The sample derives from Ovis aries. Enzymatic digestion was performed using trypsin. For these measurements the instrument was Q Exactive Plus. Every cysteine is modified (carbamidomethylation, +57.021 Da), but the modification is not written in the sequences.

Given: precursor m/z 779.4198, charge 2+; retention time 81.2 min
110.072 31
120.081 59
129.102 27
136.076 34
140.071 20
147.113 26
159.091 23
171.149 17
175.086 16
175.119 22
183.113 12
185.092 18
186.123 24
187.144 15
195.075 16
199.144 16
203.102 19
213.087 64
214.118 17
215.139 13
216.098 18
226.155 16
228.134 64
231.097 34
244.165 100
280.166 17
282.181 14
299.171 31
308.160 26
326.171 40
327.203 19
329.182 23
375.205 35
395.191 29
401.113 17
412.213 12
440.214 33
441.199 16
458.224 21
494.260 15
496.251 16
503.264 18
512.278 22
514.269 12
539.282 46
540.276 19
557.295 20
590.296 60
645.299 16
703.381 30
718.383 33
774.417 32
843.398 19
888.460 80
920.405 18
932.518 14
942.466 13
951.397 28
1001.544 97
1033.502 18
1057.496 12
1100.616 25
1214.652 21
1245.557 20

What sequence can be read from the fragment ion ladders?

Precursor neutral mass is 1556.825 Da (m/z 779.4198, charge state 2+).

y ladder, starting at 19.018 for water plus a proton, read from the C-terminus:
y1 147.113: +128.095 = K
y2 244.165: +97.052 = P
y3 375.205: +131.040 = M
y4 503.264: +128.059 = Q
y5 590.296: +87.032 = S
y6 703.381: +113.085 = L/I
y7 774.417: +71.036 = A
y8 888.460: +114.043 = N
y9 1001.544: +113.084 = L/I
y10 1100.616: +99.072 = V
y11 1214.652: +114.036 = N
Remainder from the last y ion to MH+: 343.18 = a stretch that the mass alone does not identify

b fragments, read from the N-terminus, starting with one proton (1.007):
b2 231.097: +230.090 = tentatively E + T, or M + V, order unknown
b4 458.224: +227.127 = tentatively A + R, or L/I + N, or Q + V, order unknown
b5 557.295: +99.071 = V

Given the precursor mass, the b ion at 231.097 and the y ion at 1214.652 break bonds that are 113.09 apart: L/I

Putting the steps together: [230.090]LNVLNALSQMPK. This is not a full sequence. Mass does not tell L from I, so L stands for either.

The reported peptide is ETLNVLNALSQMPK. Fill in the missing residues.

230.090: ET, 230.090 by calculation
Total: 1556.823 Da calculated, 1556.825 Da from the precursor.

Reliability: firm
Ion assignments:
244.165: y2
1001.544: y9
888.460: y8
213.087: b2-H2O
228.134: internal LN
590.296: y5
539.282: b5-H2O
326.171: b3-H2O
375.205: y3
231.097: b2
440.214: b4-H2O
774.417: y7
299.171: internal LNA
703.381: y6
129.102: y1-H2O
147.113: y1
1100.616: y10
186.123: internal NV-CO
329.182: internal TLN
1214.652: y11
458.224: b4
557.295: b5
203.102: a2
327.203: internal LNV
503.264: y4
216.098: internal SQ
214.118: internal NV
441.199: b4-NH3
226.155: y2-H2O
187.144: internal TL-CO
215.139: internal TL